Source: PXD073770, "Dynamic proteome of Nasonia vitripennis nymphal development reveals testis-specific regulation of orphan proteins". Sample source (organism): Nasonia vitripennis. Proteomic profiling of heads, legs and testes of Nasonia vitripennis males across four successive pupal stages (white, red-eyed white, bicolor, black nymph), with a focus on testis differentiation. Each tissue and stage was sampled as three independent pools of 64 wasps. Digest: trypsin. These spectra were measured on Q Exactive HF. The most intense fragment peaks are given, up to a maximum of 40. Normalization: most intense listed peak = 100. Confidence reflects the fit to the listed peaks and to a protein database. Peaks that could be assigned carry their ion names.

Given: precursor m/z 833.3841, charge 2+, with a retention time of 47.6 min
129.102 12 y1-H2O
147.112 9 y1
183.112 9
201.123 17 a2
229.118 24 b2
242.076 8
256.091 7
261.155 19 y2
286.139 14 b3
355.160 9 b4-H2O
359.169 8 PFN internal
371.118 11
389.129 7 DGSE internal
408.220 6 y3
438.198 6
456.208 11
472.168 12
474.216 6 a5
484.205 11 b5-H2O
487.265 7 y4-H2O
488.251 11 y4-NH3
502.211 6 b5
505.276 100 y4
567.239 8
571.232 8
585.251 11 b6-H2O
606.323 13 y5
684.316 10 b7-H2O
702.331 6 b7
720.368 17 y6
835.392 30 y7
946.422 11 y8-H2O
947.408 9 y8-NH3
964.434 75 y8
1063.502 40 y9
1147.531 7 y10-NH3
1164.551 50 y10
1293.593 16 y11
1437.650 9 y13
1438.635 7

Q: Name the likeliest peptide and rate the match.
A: LDGSETVEDNTPFNK
Estimated confidence: almost certain, 99%
Close rivals: none found

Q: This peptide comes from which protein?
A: Mitochondrial import receptor subunit TOM70 (100121167, A0A7M7G5D9), residues 243 to 257.

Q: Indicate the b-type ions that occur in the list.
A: b2, b3, b5 and b7.

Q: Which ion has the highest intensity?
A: The ion y4 accounts for m/z 505.276: the last 4 residues (PFNK), charge 1+.